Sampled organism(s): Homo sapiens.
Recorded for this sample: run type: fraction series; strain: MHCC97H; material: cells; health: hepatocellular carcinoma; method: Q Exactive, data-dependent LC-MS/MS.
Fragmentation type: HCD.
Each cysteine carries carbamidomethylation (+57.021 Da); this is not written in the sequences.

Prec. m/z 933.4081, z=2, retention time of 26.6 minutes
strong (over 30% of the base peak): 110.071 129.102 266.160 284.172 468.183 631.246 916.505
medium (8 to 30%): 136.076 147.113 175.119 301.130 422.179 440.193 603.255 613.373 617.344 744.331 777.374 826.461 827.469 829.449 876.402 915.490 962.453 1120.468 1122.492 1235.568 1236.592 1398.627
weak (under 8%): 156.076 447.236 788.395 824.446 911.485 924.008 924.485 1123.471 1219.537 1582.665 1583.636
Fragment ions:
- y1, 147.113
- y2, 284.172
- y3, 447.236
- y5, 617.344
- y6, 777.374
- y8, 962.453
- y9, 1122.492
- y10, 1235.568
- y11, 1398.627
- b5, 468.183
- b6, 631.246
- b7, 744.331
- b14, 1582.665
- y1-H2O, 129.102
- y2-H2O, 266.160
- a5, 440.193
- a6, 603.255
- internal HY, 301.130
- Imm-H, 110.071
- Imm-Y, 136.076
Match: DGTGHYLCNACGLYHK (prob. 99%)
PTMs: only the fixed ones; Chemical formula: C79H116N24O25S2; Calculated mass: 1864.7985 Da; Precursor mass error: +1.7 ppm; Precursor neutral mass: 1864.802 Da; Residues the ladder does not order: D1-H5, N9-A10, G12-L13